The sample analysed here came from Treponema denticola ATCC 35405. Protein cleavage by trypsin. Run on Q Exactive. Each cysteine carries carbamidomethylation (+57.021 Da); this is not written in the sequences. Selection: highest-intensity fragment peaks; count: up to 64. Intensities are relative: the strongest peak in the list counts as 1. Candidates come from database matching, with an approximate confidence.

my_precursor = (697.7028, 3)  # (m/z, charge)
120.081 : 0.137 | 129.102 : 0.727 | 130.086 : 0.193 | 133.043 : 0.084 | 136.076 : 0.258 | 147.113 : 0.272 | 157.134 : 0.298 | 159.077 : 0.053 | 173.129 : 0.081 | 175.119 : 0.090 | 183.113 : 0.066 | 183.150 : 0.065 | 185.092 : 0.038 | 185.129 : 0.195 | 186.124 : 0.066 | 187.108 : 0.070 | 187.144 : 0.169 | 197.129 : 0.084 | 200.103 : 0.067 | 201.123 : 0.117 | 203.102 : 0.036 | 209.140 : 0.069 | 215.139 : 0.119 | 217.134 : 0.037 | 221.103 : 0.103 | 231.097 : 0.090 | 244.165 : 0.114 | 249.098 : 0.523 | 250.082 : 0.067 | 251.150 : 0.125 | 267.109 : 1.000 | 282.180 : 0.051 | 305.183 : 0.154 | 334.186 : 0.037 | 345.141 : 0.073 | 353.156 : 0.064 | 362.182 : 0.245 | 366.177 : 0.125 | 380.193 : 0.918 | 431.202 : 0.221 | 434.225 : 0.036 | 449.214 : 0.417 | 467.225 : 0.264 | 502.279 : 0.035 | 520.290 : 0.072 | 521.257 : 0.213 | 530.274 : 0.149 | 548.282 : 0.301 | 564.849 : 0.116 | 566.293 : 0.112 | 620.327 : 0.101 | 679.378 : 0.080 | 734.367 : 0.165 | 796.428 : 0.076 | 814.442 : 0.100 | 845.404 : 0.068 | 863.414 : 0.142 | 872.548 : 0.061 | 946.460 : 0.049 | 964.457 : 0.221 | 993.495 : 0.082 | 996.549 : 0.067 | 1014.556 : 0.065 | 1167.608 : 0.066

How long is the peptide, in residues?
Peptide length = 21 residues.

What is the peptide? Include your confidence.
KIAAQTGGSVTLTENVSEGTK
Conf.: very high

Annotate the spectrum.
129.102 (y1-H2O); 130.086 (y1-NH3); 147.113 (y1); 305.183 (y3); 345.141 (internal TEN); 434.225 (y4); 521.257 (y5); 530.274 (y10-H2O 2+); 620.327 (y6); 679.378 (b14 2+); 734.367 (y7); 796.428 (b9-H2O); 814.442 (b9); 845.404 (y8-H2O); 863.414 (y8); 946.460 (y9-H2O); 964.457 (y9); 996.549 (b11-H2O); 1014.556 (b11)